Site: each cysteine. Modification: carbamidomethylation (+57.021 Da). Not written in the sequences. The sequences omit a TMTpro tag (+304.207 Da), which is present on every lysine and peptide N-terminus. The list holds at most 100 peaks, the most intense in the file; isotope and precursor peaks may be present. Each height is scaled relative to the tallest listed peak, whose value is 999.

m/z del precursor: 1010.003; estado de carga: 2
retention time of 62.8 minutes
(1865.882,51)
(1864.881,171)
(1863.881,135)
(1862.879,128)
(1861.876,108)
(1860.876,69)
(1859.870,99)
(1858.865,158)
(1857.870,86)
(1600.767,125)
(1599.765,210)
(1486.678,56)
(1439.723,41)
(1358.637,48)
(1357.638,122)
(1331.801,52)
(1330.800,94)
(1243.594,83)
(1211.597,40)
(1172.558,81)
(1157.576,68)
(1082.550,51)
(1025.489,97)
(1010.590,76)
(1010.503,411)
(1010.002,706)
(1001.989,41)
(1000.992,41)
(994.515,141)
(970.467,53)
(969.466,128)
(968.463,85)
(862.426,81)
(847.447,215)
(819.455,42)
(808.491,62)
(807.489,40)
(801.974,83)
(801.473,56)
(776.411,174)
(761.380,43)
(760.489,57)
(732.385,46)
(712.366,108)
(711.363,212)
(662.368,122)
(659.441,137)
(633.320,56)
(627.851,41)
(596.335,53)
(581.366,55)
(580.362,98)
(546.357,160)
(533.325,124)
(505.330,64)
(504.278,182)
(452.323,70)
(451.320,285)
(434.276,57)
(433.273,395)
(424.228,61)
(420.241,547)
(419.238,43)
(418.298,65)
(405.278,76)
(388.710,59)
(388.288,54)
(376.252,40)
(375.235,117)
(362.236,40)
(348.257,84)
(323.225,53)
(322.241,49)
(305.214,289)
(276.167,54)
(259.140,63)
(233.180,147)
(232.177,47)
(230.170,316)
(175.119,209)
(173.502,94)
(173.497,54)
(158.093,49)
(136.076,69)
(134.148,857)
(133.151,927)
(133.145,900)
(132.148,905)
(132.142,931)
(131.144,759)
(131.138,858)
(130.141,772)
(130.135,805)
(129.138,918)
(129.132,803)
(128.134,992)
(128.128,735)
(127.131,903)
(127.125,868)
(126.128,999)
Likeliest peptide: DIENAFYTQEEVTR, 99%
PTMs: only the fixed ones; Elemental formula: C82[13C]7H136N20[15N]2O31; Cleavages seen: 13 of 13; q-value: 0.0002; From protein: Sacsin (Sacs, D4A1D3); Species: Rattus norvegicus; Observed mass: 2017.991 Da; Order taken from the database: none
Interpreted peaks:
y1 +R	175.12
y2 +T	276.17
y3 +V	375.24
y4 +E	504.28
y5 +E	633.32
y6 +Q	761.38
y7 +T	862.43
y8 +Y	1025.49
y9 +F	1172.56
y10 +A	1243.59
y11 +N	1357.64
y12 +E	1486.68
y13 +I	1599.77
b1 +D	420.24
b2 +I	533.33
b3 +E	662.37
b4 +N	776.41
b5 +A	847.45
b6 +F	994.52
b7 +Y	1157.58
y1-NH3	158.09
y2-NH3	259.14
a2	505.33
a5	819.46
precursor-H2O++	1000.99
precursor++	1010.00
imm Y	136.08
tag ion	305.21
reporter	126.13
reporter	127.13
reporter	127.13
reporter	128.13
reporter	128.13
reporter	129.13
reporter	129.14
reporter	130.14
reporter	130.14
reporter	131.14
reporter	131.14
reporter	132.14
reporter	132.15
reporter	133.15
reporter	133.15
reporter	134.15
precursor++ iso1	1010.50
y11 iso1	1358.64
y13 iso1	1600.77

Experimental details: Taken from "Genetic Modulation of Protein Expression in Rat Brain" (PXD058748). The sample was prepared from Rattus norvegicus. Enzymatic digestion was performed using trypsin. Acquisition: HCD on Orbitrap Fusion.